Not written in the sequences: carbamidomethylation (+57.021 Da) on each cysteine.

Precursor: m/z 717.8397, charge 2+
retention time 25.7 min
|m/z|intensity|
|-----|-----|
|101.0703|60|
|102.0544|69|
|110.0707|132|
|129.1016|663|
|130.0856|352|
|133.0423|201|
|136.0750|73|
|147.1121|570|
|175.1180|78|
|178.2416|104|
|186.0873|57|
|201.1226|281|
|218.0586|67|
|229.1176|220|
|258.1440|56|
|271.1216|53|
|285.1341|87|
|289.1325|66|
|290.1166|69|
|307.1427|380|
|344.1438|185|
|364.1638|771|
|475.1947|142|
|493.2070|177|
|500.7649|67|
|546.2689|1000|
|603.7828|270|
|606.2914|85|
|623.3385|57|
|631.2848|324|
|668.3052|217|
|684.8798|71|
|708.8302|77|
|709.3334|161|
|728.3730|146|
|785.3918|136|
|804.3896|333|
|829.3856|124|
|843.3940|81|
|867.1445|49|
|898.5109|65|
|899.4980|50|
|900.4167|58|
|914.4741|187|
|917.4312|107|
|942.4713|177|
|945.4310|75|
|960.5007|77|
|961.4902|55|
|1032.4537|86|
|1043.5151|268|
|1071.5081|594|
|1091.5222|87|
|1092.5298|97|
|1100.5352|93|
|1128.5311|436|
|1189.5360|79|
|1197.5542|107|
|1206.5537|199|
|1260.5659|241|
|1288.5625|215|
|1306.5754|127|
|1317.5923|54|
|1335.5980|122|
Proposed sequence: VEDMRPTLEGCK
Estimated confidence: 99%
Modifications: only the fixed ones; Chemical formula: C58H99N17O21S2; Precursor mass error: +0.4 ppm; Share of listed intensity explained: 81%; Bond coverage: 9 of 11; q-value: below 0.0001; Precursor neutral mass: 1433.665 Da; Order taken from the database: M4-R5, P6-T7
Assignments: 102.0544 is imm E, 129.1016 is y1-H2O, 130.0856 is y1-NH3, 133.0423 is imm C(cam), 147.1121 is y1, 201.1226 is a2, 218.0586 is int. GC, 229.1176 is b2, 289.1325 is y2-H2O, 290.1166 is y2-NH3, 307.1427 is y2, 344.1438 is b3, 364.1638 is y3, 475.1947 is y4-H2O, 493.2070 is y4, 546.2689 is y9²⁺, 603.7828 is y10²⁺, 606.2914 is y5, 631.2848 is b5, 668.3052 is y11²⁺, 708.8302 is precursor-H2O²⁺, 804.3896 is y7, 829.3856 is b7, 914.4741 is a8, 942.4713 is b8, 1043.5151 is a9, 1071.5081 is b9, 1091.5222 is y9, 1092.5298 is y9 isotope, 1100.5352 is a10, 1128.5311 is b10, 1189.5360 is y10-NH3, 1206.5537 is y10, 1260.5659 is a11, 1288.5625 is b11, 1317.5923 is y11-H2O, 1335.5980 is y11

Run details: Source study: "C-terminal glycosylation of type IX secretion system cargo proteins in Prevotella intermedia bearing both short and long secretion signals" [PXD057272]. Sample source (organism): Prevotella intermedia ATCC 25611 = DSM 20706. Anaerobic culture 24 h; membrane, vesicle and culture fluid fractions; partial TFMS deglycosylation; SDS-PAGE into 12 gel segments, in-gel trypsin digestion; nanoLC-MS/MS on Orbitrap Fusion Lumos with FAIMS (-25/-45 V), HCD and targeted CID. The sample: strain: ATCC 25611; medium: brain-heart infusion and tryptic soy broth with hemin, vitamin K and cysteine; time: 24 h growth. The enzyme used for digestion was trypsin. The peptides were measured on Orbitrap Fusion Lumos.